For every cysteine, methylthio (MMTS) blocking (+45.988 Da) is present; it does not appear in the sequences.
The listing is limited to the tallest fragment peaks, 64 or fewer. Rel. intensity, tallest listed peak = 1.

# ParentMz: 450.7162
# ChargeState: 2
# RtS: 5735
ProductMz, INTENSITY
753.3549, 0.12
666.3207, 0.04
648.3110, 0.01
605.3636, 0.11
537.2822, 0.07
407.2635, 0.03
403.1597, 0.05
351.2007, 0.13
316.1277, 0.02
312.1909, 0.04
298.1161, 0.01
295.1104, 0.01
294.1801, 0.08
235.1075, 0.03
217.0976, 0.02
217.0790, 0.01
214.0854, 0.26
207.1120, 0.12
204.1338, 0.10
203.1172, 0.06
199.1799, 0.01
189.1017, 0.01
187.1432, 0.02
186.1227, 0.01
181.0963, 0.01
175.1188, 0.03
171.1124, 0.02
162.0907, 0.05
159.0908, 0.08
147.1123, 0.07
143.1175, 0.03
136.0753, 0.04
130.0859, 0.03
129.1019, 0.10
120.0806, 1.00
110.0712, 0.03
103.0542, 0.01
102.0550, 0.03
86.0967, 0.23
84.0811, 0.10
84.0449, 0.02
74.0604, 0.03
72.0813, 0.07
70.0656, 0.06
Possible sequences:
1. FSEWFGK (near certain)
Elemental formula: C45H57N9O11 | Calculated monoisotopic mass: 899.4178 Da | Precursor error: +0.1 ppm | Intensity explained: 63% | Bond coverage: 6 of 6 | Order taken from the database: none
Labelled peaks:
E-H2O immonium: 84.0449
K-NH3 immonium: 84.0811
E immonium: 102.0550
F immonium: 120.0806
y1-H2O: 129.1019
y1-NH3: 130.0859
y1: 147.1123
W immonium: 159.0908
y2-H2O: 186.1227
y2: 204.1338
a2: 207.1120
b2-H2O: 217.0976
b2: 235.1075
EW-H2O internal: 298.1161
EW internal: 316.1277
y3: 351.2007
SEW internal: 403.1597
y4: 537.2822
y5-H2O: 648.3110
y5: 666.3207
y6: 753.3549

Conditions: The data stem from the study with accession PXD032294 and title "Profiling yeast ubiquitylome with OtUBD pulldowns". The sample under study is from Saccharomyces cerevisiae. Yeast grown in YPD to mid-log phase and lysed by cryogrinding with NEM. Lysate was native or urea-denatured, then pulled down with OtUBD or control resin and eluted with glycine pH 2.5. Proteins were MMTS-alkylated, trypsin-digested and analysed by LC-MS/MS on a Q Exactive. Experimental condition: material: whole cell lysate, affinity pulldown eluate; medium: YPD; time: mid-exponential phase. Digestion enzyme: trypsin. Acquired on Q Exactive.